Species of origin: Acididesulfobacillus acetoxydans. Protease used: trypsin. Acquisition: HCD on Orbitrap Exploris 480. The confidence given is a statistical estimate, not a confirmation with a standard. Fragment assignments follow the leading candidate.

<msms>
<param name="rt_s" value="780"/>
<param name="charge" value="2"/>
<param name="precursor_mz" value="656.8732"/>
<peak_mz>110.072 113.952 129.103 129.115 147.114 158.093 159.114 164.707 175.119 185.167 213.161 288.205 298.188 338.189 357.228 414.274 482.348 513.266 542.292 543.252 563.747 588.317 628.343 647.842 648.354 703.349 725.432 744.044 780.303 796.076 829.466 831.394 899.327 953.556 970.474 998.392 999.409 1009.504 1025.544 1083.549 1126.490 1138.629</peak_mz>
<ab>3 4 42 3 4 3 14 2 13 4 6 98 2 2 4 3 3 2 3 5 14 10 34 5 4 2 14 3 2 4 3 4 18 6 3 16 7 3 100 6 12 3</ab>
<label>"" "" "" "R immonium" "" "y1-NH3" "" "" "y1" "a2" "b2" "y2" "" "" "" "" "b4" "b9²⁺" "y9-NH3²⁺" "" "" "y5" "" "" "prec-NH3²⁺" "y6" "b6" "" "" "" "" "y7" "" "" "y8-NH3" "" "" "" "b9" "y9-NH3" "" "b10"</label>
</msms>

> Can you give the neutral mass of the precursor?
It comes to 1311.732 Da, via (m/z − 1.00728) × 2.

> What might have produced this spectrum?
LVLRQDNADLR, probability 0.99

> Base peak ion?
m/z 1025.544 is b9: the first 9 residues (LVLRQDNAD), charge 1+.

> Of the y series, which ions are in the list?
y1, y2, y5, y6 and y7.

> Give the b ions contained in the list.
b2, b4, b6, b9 and b10.